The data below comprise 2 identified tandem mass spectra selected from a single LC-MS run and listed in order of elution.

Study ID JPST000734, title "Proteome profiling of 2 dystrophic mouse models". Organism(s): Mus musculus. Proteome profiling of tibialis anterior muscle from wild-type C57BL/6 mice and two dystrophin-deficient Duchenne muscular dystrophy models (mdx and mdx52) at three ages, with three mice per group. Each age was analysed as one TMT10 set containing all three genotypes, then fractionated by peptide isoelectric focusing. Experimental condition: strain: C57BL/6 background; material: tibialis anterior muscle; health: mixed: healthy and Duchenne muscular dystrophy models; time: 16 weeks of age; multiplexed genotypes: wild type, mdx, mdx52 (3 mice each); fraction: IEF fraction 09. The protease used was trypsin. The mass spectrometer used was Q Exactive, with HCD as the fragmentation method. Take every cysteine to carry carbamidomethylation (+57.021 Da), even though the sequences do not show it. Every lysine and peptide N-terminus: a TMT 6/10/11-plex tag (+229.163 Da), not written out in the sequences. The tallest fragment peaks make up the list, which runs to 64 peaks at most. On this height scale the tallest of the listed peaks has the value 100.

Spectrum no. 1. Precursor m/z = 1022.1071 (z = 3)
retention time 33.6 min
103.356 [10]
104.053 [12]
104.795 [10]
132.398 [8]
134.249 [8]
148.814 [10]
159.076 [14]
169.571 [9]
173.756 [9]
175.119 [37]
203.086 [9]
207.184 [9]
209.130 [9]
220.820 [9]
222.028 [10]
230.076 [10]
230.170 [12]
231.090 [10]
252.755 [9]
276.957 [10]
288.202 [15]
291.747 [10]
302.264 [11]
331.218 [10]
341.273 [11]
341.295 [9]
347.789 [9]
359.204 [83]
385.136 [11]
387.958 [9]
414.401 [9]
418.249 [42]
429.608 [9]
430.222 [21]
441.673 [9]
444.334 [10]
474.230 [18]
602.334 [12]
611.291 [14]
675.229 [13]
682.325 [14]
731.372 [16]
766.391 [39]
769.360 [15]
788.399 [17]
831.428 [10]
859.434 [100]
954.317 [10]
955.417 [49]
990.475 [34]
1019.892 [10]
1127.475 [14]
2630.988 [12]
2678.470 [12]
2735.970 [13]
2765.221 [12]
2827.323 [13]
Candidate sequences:
1. TSPSEGAMANDESAEVMGDGESAHDSPR as its M+1 isotope, 95%
Ion assignments:
m/z 859.43: b7
m/z 359.20: y3
m/z 955.42: y9
m/z 418.25: b2
m/z 175.12: y1
m/z 990.48: b8
m/z 474.23: y4
m/z 788.40: b6
m/z 731.37: b5
m/z 769.36: y7
m/z 1127.48: y11
m/z 159.08: int(SA)
m/z 682.33: y6
m/z 611.29: y5
m/z 602.33: b4
m/z 104.05: imm(M)
m/z 230.17: intact tag
m/z 331.22: b1
m/z 230.08: int(ND)
m/z 203.09: int(AM)

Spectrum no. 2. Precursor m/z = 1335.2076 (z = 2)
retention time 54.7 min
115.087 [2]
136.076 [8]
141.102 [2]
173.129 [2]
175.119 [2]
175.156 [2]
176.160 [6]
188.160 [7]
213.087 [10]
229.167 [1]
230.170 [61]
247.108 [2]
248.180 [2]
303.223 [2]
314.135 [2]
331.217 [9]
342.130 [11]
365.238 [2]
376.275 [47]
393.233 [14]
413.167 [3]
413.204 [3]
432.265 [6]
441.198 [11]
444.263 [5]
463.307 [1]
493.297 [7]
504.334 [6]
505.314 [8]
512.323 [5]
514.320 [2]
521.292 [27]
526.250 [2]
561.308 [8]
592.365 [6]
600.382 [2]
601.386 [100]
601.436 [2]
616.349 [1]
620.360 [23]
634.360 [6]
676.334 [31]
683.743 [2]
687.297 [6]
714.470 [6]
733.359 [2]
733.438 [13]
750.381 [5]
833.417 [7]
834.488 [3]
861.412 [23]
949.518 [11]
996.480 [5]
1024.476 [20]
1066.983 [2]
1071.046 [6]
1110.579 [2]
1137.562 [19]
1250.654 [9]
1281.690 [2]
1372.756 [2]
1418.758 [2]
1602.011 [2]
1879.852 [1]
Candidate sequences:
1. TTEDGQYIIPDEVYTIPQK as its M+1 isotope, 99%
Ion assignments:
m/z 601.39: y3
m/z 230.17: intact tag
m/z 376.28: y1
m/z 676.33: b4
m/z 861.41: b6
m/z 1024.48: b7
m/z 1137.56: b8
m/z 342.13: int(PDE)
m/z 441.20: int(PDEV)
m/z 213.09: int(PD)
m/z 331.22: b1
m/z 1250.65: b9
m/z 136.08: imm(Y)
m/z 561.31: b3
m/z 833.42: a6
m/z 432.27: b2
m/z 504.33: y2
m/z 714.47: y4
m/z 996.48: a7
m/z 303.22: a1
m/z 733.36: b5